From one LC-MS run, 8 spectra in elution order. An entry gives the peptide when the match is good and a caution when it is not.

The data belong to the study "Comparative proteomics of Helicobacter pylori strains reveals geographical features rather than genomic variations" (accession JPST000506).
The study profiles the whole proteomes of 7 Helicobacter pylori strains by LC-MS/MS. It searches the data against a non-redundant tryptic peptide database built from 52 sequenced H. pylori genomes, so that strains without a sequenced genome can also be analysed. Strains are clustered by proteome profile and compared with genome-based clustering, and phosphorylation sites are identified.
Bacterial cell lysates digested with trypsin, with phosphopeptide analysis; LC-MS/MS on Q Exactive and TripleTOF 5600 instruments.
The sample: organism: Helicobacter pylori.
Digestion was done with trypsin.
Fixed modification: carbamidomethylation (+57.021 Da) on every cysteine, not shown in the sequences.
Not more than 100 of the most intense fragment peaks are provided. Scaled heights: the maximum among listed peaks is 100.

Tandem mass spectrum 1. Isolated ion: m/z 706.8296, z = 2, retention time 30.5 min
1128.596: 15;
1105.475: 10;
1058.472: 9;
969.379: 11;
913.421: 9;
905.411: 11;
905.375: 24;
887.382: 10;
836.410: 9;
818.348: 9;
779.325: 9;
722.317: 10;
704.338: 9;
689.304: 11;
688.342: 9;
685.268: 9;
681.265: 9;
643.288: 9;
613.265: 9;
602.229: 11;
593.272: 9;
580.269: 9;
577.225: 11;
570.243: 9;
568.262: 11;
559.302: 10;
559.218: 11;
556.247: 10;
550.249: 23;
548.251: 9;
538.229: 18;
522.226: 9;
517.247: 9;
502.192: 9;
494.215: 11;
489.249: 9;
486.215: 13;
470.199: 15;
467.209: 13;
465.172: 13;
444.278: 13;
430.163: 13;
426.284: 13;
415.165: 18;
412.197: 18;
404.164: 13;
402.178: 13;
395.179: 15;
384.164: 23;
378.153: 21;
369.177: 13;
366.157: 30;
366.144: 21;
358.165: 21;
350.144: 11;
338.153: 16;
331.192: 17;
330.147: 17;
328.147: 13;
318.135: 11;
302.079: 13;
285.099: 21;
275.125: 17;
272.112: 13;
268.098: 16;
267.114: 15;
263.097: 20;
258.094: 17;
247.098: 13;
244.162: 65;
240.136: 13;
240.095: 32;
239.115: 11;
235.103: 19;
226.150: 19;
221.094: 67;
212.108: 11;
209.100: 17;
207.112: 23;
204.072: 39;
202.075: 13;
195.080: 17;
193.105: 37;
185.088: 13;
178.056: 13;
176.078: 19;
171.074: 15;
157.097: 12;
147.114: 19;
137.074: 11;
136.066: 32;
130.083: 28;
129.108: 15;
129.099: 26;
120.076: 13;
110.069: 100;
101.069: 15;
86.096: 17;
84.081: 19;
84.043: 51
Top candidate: HM[Oxidation]YATSFDLSPK (prob. 0.99)
Modifications: oxidation on M2
Error: +0.3 ppm
Cleavages seen: 6 of 11
Annotation: y(1) (147.114) | y(2) (244.162) | y(3) (331.192) | y(4) (444.278) | y(5) (559.302) | b(2) (285.099) | b(8) (969.379) | y(1)-H2O (129.099) | y(1)-NH3 (130.083) | b(3)-CH4SO (384.164) | b(5)-CH4SO (556.247) | b(5)-H2O (602.229) | b(8)-CH4SO (905.375) | b(10)-CH4SO (1105.475) | imm(K-NH3) (84.081) | imm(L/I) (86.096) | imm(H) (110.069)

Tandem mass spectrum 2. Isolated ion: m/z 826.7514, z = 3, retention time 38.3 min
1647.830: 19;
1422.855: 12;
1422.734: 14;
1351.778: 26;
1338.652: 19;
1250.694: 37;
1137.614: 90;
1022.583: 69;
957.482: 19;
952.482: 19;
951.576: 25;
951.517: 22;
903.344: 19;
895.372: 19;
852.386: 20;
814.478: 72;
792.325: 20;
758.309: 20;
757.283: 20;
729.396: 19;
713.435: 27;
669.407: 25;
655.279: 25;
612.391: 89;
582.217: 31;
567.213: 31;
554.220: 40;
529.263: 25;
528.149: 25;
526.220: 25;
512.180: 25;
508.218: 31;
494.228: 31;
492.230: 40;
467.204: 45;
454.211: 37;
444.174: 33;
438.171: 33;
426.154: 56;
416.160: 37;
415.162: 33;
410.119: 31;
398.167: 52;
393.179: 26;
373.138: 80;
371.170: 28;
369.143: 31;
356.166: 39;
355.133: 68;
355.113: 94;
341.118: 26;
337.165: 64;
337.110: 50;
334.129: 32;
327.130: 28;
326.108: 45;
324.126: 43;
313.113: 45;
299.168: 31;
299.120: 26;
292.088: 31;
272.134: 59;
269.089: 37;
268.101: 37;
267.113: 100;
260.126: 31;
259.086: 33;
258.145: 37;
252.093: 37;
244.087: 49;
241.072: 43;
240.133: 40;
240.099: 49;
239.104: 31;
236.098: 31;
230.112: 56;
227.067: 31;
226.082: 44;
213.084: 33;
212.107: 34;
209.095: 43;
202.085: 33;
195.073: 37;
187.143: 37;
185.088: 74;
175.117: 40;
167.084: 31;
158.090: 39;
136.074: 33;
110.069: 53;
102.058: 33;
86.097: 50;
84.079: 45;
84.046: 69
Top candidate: EENAIQQENATIDAHTTPLINR (prob. 0.90)
Modifications: none
Error: +7.1 ppm
Cleavages seen: 9 of 21
Annotation: y(1) (175.117) | y(5) (612.391) | y(6) (713.435) | y(7) (814.478) | y(9) (1022.583) | y(10) (1137.614) | y(11) (1250.694) | b(3) (373.138) | b(4) (444.174) | y(2)-NH3 (272.134) | y(17)-H2O^2 (952.482) | b(3)-H2O (355.133) | imm(E-H2O) (84.046) | imm(L/I) (86.097) | imm(H) (110.069)

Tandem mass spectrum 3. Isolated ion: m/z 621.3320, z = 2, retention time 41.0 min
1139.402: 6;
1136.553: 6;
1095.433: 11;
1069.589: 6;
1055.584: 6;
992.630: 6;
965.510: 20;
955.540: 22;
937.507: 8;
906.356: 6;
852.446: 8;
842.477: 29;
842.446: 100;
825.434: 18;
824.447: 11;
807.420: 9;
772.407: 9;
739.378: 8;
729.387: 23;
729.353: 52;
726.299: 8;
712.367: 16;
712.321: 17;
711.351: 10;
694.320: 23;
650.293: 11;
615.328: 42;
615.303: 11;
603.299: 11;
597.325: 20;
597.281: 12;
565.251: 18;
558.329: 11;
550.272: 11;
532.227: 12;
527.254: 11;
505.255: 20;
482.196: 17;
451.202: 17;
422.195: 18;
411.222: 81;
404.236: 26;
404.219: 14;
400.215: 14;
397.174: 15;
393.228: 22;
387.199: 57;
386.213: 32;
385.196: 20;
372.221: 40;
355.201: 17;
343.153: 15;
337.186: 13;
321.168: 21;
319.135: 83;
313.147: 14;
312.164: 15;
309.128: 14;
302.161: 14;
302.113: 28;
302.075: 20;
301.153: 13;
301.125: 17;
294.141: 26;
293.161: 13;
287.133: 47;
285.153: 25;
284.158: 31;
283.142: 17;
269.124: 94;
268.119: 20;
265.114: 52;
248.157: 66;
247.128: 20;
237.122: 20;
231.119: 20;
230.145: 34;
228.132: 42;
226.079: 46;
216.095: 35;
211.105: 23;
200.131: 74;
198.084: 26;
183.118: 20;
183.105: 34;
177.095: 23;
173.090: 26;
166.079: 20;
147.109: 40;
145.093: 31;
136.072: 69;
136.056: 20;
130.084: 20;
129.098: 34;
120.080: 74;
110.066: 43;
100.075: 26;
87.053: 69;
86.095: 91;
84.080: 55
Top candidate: ATNILNGFYTK (prob. 0.99)
Modifications: none
Error: +3.4 ppm
Cleavages seen: 7 of 10
Annotation: y(2) (248.157) | y(3) (411.222) | y(5) (615.303) | y(6) (729.353) | y(7) (842.446) | y(8) (955.540) | y(9) (1069.589) | b(2) (173.090) | b(3) (287.133) | b(4) (400.215) | y(1)-NH3 (130.084) | y(2)-H2O (230.145) | y(6)-H2O (711.351) | y(6)-NH3 (712.321) | y(8)-H2O (937.507) | b(3)-H2O (269.124) | a(2) (145.093) | a(4) (372.221) | internal LNG (285.153) | internal NGF (319.135) | internal NGFY (482.196) | imm(K-NH3) (84.080) | imm(L/I) (86.095) | imm(F) (120.080) | imm(Y) (136.072)

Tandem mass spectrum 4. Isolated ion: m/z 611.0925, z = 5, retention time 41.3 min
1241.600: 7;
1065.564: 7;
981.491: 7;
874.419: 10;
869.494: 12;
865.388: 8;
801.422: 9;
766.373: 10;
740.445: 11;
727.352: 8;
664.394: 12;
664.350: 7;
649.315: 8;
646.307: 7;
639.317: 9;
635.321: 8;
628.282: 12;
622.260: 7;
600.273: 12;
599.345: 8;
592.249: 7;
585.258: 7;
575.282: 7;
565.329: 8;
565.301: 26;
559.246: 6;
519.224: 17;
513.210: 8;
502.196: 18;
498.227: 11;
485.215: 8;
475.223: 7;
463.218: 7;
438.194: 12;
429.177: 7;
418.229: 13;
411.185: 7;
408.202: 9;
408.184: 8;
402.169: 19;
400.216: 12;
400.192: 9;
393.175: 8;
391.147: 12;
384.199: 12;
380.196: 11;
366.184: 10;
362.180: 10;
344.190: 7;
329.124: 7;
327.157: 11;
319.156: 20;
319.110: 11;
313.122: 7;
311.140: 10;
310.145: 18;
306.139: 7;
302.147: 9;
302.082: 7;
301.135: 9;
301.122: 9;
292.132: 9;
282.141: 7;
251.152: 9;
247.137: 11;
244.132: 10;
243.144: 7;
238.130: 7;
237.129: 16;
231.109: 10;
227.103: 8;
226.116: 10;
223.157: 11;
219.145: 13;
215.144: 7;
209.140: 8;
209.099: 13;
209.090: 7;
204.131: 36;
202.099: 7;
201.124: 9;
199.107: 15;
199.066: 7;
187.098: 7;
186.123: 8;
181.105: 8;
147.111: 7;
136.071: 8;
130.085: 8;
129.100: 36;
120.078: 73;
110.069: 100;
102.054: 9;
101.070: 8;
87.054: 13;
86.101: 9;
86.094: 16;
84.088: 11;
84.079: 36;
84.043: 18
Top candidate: KDM[Oxidation]QFNDTTAHIEVNPETYHVFVDGK (prob. 0.90)
Modifications: oxidation on M3
Error: +5.9 ppm
Cleavages seen: 9 of 25
Protein: Urease subunit beta (ureB, P69996)
Annotation: y(1) (147.111) | y(2) (204.131) | y(3) (319.156) | y(4) (418.229) | y(5) (565.301) | y(7) (801.422) | y(11)^2 (646.307) | b(2) (244.132) | b(4) (519.224) | y(1)-H2O (129.100) | y(1)-NH3 (130.085) | y(2)-H2O (186.123) | y(4)-H2O (400.216) | b(2)-H2O (226.116) | b(2)-NH3 (227.103) | b(4)-NH3 (502.196) | internal HVF (384.199) | imm(E-H2O) (84.043) | imm(K-NH3) (84.079) | imm(L/I) (86.094) | imm(N) (87.054) | imm(Q) (101.070) | imm(E) (102.054) | imm(H) (110.069) | imm(F) (120.078)

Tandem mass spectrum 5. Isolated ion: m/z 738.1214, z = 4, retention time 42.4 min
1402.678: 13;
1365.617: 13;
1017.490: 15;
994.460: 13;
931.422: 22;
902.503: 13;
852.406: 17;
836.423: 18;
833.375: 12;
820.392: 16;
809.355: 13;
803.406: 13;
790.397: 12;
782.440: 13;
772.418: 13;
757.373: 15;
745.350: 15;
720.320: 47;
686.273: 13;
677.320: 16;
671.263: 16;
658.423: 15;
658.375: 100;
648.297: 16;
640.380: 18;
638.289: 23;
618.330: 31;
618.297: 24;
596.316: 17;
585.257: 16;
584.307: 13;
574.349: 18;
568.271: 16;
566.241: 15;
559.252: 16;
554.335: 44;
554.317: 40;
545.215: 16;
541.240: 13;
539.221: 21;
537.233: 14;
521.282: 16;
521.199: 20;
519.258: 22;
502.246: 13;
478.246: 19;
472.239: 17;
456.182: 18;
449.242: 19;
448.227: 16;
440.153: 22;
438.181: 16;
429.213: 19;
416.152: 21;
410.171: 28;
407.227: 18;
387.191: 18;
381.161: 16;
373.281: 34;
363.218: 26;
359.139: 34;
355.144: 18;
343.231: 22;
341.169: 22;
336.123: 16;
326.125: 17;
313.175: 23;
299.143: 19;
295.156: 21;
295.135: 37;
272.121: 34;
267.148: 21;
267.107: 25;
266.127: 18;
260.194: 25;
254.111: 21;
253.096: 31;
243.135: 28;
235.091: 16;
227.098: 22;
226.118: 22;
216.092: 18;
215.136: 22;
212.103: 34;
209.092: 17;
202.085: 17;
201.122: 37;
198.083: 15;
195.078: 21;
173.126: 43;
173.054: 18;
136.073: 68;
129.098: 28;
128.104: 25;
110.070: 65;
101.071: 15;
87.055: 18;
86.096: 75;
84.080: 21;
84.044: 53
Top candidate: VTIDGVAQNGNIFHHDANTVIDPNM[Oxidation]IK (prob. 0.60); another sequence or form (prob. 0.40)
Annotation: y(2) (260.194) | y(3) (407.227) | y(4) (521.282) | y(5) (618.330) | b(2) (201.122) | y(3)-CH4SO (343.231) | y(7)-CH4SO (782.440) | y(18)-H2O^2 (1017.490) | b(19)-NH3^2 (994.460) | a(2) (173.126) | imm(Q-NH3) (84.044) | imm(K-NH3) (84.080) | imm(L/I) (86.096) | imm(N) (87.055) | imm(Q) (101.071) | imm(H) (110.070)

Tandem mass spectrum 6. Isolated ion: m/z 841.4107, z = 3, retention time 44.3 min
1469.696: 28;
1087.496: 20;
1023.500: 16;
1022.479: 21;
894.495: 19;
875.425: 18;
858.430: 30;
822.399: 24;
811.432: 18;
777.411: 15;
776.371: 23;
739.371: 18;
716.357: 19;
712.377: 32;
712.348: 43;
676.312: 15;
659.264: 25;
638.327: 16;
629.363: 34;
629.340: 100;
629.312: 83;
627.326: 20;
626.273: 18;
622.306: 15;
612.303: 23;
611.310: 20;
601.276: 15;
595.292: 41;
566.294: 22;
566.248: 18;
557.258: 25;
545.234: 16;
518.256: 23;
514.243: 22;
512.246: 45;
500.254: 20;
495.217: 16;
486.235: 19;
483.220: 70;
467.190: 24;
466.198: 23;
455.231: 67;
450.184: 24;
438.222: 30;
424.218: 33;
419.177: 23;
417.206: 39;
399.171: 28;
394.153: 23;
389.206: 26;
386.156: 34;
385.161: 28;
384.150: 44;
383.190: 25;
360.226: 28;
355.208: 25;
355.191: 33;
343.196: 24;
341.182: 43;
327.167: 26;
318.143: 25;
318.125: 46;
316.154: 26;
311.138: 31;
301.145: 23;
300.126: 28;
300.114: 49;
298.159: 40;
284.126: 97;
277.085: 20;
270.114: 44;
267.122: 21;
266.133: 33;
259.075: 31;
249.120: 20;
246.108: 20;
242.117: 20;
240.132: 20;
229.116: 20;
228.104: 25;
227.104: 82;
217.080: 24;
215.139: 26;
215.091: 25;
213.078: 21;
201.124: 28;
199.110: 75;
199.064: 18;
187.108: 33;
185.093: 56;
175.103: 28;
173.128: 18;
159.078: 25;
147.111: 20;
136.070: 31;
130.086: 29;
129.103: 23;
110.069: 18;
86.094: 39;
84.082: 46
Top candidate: TTDVTGSITLPEGVEM[Oxidation]VM[Oxidation]PGDNVK (prob. 0.90)
Modifications: oxidation on M16 and oxidation on M18
Error: +6.9 ppm
Cleavages seen: 9 of 23
Protein: Elongation factor Tu (tuf, P56003)
Annotation: y(1) (147.111) | y(3) (360.226) | y(6) (629.340) | y(7) (776.371) | y(8) (875.425) | y(8)^2 (438.222) | y(9) (1022.479) | b(3) (318.125) | b(4) (417.206) | b(5) (518.256) | y(1)-H2O (129.103) | y(1)-NH3 (130.086) | y(3)-NH3 (343.196) | y(6)-H2O (611.310) | y(6)-NH3 (612.303) | b(2)-H2O (185.093) | b(3)-H2O (300.114) | b(6)-H2O (557.258) | b(9)-H2O (858.430) | a(4) (389.206) | imm(K-NH3) (84.082) | imm(L/I) (86.094)

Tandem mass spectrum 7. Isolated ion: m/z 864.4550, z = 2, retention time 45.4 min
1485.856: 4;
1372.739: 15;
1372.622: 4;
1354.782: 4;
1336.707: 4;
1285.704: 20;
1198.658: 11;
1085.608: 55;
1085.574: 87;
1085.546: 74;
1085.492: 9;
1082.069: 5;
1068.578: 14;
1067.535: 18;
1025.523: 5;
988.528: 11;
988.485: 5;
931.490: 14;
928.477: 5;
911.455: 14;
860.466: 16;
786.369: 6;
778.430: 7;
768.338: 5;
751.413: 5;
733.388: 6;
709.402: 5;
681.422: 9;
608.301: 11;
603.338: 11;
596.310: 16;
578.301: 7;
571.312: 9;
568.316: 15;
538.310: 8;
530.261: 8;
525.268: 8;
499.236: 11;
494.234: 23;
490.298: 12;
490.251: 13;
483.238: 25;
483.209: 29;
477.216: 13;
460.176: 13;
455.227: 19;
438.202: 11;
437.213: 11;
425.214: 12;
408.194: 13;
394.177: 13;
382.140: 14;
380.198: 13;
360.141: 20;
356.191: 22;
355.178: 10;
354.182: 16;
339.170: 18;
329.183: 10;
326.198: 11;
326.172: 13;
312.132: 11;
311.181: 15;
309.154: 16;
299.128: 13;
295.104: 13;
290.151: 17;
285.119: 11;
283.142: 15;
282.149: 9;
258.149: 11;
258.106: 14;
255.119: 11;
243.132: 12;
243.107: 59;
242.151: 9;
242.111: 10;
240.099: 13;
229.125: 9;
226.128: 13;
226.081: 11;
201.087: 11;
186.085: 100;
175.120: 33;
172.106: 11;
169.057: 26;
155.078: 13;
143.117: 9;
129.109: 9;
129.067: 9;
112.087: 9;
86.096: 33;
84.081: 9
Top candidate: NAGLSSIPGAGAEILSDR (prob. 0.99)
Modifications: none
Error: +6.1 ppm
Cleavages seen: 9 of 17
Protein: Cyclic dehypoxanthine futalosine synthase (mqnC, A0A438PUC9)
Annotation: y(1) (175.120) | y(2) (290.151) | y(5) (603.338) | y(9) (931.490) | y(11) (1085.546) | y(12) (1198.658) | b(2) (186.085) | b(3) (243.107) | b(4) (356.191) | b(6) (530.261) | y(11)-H2O (1067.535) | b(3)-NH3 (226.081) | b(4)-NH3 (339.170) | b(5)-H2O (425.214) | internal AGL (242.151) | internal PGAG (283.142) | internal AGLS (329.183) | imm(L/I) (86.096) | imm(R-NH3) (112.087)

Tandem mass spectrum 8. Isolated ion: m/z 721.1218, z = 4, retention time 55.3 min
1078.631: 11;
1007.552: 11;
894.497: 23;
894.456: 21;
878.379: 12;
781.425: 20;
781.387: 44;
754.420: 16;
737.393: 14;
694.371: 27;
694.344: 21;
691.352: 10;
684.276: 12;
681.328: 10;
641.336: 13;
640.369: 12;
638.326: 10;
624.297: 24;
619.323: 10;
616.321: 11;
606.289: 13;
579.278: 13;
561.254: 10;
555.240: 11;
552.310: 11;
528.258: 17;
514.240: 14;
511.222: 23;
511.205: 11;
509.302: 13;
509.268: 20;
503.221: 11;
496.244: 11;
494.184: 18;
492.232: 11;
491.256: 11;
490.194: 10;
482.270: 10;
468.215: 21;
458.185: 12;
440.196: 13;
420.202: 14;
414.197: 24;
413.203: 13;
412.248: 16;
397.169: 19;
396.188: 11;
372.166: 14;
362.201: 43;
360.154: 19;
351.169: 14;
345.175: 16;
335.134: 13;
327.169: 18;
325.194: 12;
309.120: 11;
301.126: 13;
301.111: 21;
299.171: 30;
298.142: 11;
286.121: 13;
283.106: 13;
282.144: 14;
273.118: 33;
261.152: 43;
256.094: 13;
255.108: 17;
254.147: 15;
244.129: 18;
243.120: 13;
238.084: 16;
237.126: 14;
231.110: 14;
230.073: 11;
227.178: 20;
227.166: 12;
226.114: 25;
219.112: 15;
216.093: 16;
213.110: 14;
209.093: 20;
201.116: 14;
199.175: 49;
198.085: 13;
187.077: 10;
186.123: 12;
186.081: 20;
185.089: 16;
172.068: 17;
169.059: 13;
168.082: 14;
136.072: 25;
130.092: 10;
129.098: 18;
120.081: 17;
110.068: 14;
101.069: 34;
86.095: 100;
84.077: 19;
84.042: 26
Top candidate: LIQGLDNIGNTTTYNGQALLSGQFTNK (prob. 0.90)
Modifications: none
Error: -1.3 ppm
Cleavages seen: 11 of 26
Protein: Flagellin A (flaA, P0A0S1)
Annotation: y(2) (261.152) | y(3) (362.201) | y(4) (509.268) | y(6) (694.344) | y(7) (781.387) | y(8) (894.456) | y(9) (1007.552) | b(2) (227.178) | b(4) (412.248) | b(6) (640.369) | b(7) (754.420) | y(2)-NH3 (244.129) | y(3)-NH3 (345.175) | y(4)-H2O (491.256) | y(5)-H2O (619.323) | b(7)-NH3 (737.393) | internal GNT-H2O (255.108) | internal GNT (273.118) | internal IQG (299.171) | internal YNG (335.134) | internal QGLD (414.197) | imm(Q-NH3) (84.042) | imm(L/I) (86.095) | imm(Q) (101.069) | imm(F) (120.081) | imm(Y) (136.072)